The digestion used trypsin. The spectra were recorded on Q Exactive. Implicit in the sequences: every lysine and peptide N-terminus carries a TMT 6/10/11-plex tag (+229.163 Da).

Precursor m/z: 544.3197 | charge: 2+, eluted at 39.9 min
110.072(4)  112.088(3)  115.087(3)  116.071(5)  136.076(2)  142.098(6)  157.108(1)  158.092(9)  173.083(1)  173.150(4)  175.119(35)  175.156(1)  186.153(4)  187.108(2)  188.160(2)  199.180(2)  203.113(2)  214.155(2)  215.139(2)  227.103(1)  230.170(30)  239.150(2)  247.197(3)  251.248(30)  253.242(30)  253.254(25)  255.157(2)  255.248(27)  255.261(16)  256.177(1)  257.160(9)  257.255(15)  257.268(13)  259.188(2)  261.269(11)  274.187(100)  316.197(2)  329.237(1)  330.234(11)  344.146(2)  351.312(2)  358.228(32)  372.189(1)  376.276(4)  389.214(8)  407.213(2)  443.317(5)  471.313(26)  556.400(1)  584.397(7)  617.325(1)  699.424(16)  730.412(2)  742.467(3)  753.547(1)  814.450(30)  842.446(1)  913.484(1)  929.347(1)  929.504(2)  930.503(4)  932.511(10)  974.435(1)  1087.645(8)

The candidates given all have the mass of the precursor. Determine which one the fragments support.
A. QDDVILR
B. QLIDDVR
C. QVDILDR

Final answer: B, QLIDDVR. b and y ions matched: 3 for A, 10 for B and 3 for C.

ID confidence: 0.99
Ion assignments: y1 175.12, y2 274.19, y3 389.21, y5 617.33, y6 730.41, b1 358.23, b2 471.31, b3 584.40, b4 699.42, b5 814.45, y1-H2O 157.11, y1-NH3 158.09, y2-H2O 256.18, y2-NH3 257.16, y3-NH3 372.19, a1 330.23, a2 443.32, a3 556.40, internal-IDD 344.15, imm R-NH3 112.09, intact tag 230.17